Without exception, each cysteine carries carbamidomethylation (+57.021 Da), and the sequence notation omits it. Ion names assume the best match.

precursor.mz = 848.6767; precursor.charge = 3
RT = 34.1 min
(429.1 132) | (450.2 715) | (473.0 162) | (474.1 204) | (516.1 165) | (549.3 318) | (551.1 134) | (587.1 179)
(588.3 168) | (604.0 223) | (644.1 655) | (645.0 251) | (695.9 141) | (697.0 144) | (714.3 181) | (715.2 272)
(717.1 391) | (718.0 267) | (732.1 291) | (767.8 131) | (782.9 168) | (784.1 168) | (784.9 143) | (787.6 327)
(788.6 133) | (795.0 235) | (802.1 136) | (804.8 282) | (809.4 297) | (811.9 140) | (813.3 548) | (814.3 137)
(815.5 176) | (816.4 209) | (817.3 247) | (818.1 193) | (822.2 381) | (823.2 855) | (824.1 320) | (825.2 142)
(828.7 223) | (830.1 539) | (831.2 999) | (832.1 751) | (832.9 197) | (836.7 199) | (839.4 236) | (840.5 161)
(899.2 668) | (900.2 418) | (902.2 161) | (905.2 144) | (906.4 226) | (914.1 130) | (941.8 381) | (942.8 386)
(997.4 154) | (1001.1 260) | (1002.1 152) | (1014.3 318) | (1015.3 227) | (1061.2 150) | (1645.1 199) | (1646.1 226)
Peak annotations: y5 429.1, y11^2 450.2, y6 516.1, b5 551.1, y7 587.1, y8 644.1, y8 iso1 645.0, y9 715.2, b16^2 795.0, y10 802.1, y19^2 817.3, b17^2 823.2, y11 899.2, y11 iso1 900.2, b19-18^2 906.4, b20-18^2 941.8, y23^2 997.4, y25^2 1061.2
Sequence: MYQGAGGDMGGAM(+15.99)DDDGPSAGASGAGPK
How sure: toss-up, 40%
Could also be: MYQGAGGDM(+15.99)GGAMDDDGPSAGASGAGPK (long shot, 35%); M(+15.99)YQGAGGDMGGAMDDDGPSAGASGAGPK (long shot, 10%)

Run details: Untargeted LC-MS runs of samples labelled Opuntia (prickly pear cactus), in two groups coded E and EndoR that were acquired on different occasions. Digestion was done with trypsin. Fragmentation type: CID. Low-resolution MS/MS; allow 0.5 m/z on fragment masses.